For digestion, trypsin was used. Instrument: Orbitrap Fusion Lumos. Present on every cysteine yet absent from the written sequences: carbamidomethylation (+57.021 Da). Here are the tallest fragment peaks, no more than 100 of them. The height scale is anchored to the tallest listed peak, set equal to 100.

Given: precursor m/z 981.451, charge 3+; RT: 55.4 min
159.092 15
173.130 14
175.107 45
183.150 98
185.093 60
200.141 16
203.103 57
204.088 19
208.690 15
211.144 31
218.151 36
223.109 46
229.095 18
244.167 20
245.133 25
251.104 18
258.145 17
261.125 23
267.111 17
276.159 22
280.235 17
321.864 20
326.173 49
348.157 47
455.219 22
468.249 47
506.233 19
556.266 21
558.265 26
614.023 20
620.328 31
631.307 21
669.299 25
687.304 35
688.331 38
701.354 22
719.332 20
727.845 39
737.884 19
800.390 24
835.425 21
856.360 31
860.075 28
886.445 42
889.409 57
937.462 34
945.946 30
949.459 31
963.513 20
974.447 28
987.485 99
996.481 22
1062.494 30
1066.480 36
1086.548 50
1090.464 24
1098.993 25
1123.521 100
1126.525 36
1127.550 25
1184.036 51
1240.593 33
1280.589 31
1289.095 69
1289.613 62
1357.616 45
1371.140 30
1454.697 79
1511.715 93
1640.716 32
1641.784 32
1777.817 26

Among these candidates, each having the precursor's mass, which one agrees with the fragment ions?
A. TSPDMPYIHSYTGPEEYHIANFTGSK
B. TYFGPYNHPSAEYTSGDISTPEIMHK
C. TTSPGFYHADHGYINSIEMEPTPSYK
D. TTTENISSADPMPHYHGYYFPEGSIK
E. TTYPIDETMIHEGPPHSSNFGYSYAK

E - TTYPIDETMIHEGPPHSSNFGYSYAK.

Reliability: very high, 99%
Assigned peaks: y2 218.151; y4 468.249; y5 631.307; y6 688.331; y8 949.459; y10 1123.521; y12 1357.616; y13 1454.697; y13^2+ 727.845; y14 1511.715; y15 1640.716; y16 1777.817; y16^2+ 889.409; y17^2+ 945.946; y20^2+ 1126.525; y21^2+ 1184.036; y22^2+ 1240.593; y23^2+ 1289.095; b2 203.103; y2-H2O 200.141; y13-NH3^2+ 719.332; y23-NH3^2+ 1280.589; b2-H2O 185.093; b3-H2O 348.157; a2 175.107; int(PI-CO) 183.150; int(PI) 211.144; int(YS-CO) 223.109; int(MI) 245.133; int(YS) 251.104; int(YP) 261.125; int(HE) 267.111; int(PID) 326.173; int(PIDE) 455.219; int(PIDET) 556.266; int(PIDETM) 687.304